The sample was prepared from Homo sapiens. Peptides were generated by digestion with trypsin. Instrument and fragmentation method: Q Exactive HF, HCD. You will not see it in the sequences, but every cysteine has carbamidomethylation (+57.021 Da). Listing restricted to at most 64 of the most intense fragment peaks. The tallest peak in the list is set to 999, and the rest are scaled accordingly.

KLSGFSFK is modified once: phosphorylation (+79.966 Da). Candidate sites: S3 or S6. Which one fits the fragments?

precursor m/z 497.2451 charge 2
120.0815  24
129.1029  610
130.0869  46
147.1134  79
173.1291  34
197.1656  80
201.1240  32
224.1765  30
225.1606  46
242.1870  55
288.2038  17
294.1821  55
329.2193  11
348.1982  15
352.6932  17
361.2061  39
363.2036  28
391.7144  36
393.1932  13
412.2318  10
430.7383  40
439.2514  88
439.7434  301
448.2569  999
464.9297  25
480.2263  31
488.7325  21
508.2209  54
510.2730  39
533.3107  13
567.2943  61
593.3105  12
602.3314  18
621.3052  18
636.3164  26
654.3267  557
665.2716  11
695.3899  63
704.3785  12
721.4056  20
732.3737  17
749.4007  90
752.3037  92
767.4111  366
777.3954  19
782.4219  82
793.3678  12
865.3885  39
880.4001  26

The modification lies on S6, hence KLSGFS[Phospho]FK. Ion(s) b3 at 329.2193, b5 at 533.3107 and y5 at 665.2716: match for S6, no match for S3.

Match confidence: confident
Fragment assignments: {"147.1134": "y1 +K", "294.1821": "y2 +F", "665.2716": "y5 +GFS[Phospho]", "752.3037": "y6 +S", "865.3885": "y7 +L", "242.1870": "b2 +KL", "329.2193": "b3 +S", "533.3107": "b5 +GF", "129.1029": "y1-H2O", "130.0869": "y1-NH3", "363.2036": "y3-H3PO4", "510.2730": "y4-H3PO4", "567.2943": "y5-H3PO4", "654.3267": "y6-H3PO4", "767.4111": "y7-H3PO4", "224.1765": "b2-H2O", "225.1606": "b2-NH3", "602.3314": "b6-H3PO4", "749.4007": "b7-H3PO4", "448.2569": "p-H3PO4++", "488.7325": "p-NH3++", "173.1291": "LS-CO internal", "201.1240": "LS internal", "120.0815": "imm. F"}